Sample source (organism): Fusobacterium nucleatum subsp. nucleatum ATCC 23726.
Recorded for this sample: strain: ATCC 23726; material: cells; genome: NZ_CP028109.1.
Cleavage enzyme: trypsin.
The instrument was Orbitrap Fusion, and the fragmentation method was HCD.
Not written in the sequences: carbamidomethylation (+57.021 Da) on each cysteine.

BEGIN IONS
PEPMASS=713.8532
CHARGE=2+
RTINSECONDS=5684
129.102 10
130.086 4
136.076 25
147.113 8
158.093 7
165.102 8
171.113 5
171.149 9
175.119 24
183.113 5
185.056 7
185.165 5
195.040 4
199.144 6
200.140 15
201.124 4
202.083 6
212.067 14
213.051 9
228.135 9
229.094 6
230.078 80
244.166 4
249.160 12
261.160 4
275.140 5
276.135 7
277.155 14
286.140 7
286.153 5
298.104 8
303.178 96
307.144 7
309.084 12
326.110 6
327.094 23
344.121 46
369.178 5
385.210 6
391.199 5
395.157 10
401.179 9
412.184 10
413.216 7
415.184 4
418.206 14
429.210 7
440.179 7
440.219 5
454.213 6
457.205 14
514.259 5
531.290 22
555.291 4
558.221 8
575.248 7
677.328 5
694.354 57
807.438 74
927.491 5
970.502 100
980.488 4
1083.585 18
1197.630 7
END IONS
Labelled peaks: 175.119 is y1 +R | 303.178 is y3 +GA | 418.206 is y4 +D | 531.290 is y5 +L | 694.354 is y6 +Y | 807.438 is y7 +L | 970.502 is y8 +Y | 1083.585 is y9 +L | 1197.630 is y10 +N | 230.078 is b2 +DN | 344.121 is b3 +N | 457.205 is b4 +L | 158.093 is y1-NH3 | 286.153 is y3-NH3 | 401.179 is y4-NH3 | 514.259 is y5-NH3 | 677.328 is y6-NH3 | 212.067 is b2-H2O | 213.051 is b2-NH3 | 326.110 is b3-H2O | 327.094 is b3-NH3 | 440.179 is b4-NH3 | 202.083 is a2 | 429.210 is a4 | 200.140 is internal-NL-CO | 228.135 is internal-NL | 229.094 is internal-NN | 249.160 is internal-LY-CO | 277.155 is internal-LY | 286.140 is internal-LDG | 391.199 is internal-NLY | 440.219 is internal-YLY | 136.076 is immonium Y
Leading candidate: DNNLYLYLDGAR
Probability: 99%
Chemical formula: C63H95N17O21
Calculated mass: 1425.6888 Da
Bond coverage: 9 of 11
From protein: Beta-eliminating lyase (ltaE, D5RDS2)
Residues: 161-172
Neutral mass: 1425.692 Da